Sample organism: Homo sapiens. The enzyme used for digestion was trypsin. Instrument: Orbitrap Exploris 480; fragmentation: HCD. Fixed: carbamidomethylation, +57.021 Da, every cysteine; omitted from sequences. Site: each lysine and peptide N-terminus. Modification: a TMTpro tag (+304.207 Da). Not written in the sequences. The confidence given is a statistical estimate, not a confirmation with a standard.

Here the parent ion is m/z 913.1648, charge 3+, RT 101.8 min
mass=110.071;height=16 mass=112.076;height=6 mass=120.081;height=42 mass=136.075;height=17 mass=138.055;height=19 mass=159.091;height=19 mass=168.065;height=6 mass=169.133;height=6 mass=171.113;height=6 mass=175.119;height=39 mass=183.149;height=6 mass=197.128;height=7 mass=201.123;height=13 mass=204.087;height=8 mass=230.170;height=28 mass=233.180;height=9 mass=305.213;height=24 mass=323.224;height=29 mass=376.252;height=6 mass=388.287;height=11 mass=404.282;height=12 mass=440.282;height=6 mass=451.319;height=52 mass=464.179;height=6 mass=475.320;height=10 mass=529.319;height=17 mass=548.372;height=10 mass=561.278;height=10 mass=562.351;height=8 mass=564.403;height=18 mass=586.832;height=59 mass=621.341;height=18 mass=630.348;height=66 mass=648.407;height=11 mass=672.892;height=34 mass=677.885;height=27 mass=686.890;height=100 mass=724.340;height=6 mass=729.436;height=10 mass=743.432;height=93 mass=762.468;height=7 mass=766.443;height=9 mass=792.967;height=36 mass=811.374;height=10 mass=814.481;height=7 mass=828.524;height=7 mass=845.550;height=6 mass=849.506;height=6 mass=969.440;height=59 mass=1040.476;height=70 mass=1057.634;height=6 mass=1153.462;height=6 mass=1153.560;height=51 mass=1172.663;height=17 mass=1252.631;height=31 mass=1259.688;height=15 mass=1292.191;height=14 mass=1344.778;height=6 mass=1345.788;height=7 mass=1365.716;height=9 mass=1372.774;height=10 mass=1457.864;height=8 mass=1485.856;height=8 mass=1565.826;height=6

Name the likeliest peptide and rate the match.
RLSLAPDDSLLVLAGTSYAWER
Reliability: high, 99%

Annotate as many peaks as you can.
136.075 imm Y, 159.091 imm W, 175.119 y1, 201.123 int LS, 305.213 whole tag, 529.319 b7^2, 561.278 y4, 586.832 b8^2, 621.341 b9-H2O^2, 630.348 b9^2, 677.885 b10-H2O^2, 686.890 b10^2, 724.340 y5, 743.432 b11^2, 792.967 b12^2, 811.374 y6, 828.524 b5-NH3, 845.550 b5, 849.506 b13^2, 969.440 y8, 1040.476 y9, 1057.634 b7, 1153.560 y10, 1172.663 b8, 1252.631 y11, 1259.688 b9, 1344.778 a10, 1345.788 a10 iso1, 1365.716 y12, 1372.774 b10, 1457.864 a11, 1485.856 b11, 1565.826 y14

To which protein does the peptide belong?
3-hydroxyanthranilate 3,4-dioxygenase (HAAO, P46952), residues 245 to 266.

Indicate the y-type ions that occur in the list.
y1, y4, y5, y6, y8, y9, y10, y11, y12 and y14.